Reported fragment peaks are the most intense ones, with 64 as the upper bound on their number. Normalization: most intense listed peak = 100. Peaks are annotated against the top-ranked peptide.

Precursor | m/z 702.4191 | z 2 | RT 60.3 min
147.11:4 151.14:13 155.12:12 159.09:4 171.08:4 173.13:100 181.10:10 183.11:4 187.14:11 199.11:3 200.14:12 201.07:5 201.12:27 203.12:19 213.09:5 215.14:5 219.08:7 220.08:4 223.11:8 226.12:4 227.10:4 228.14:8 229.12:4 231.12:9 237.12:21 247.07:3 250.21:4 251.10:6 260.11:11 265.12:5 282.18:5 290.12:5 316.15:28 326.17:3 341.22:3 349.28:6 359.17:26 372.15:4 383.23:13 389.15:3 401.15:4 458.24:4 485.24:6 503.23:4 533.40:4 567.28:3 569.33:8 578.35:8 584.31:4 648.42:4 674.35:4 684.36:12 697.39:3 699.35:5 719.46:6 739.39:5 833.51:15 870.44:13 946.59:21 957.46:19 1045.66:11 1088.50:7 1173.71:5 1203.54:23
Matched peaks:
151.14,y1
250.21,y2
349.28,y3
533.40,y5
648.42,y6
719.46,y7
833.51,y8
946.59,y9
1045.66,y10
1173.71,y11
231.12,b2
359.17,b3
458.24,b4
578.35,y11-H2O++
203.12,a2
341.22,int QVL
372.15,int NADA
Top candidate: VMQVLNADAIVVK(+4.03)
Estimated confidence: 99%
Could also be: none found
PTMs: a SILAC label on K13
Calculated monoisotopic mass: 1402.8156 Da
Mass error: +5.7 ppm
Cleavages seen: 10 of 12
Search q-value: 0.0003
Protein match: Staphylococcal nuclease domain-containing protein 1 (SND1, Q7KZF4)
Residues: 347-359
Neutral mass: 1402.824 Da
Stretches of unproven order: V1-M2, A9-I10

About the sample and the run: The biological material was derived from Homo sapiens. The protease here was trypsin. Acquired on Q Exactive Plus with HCD.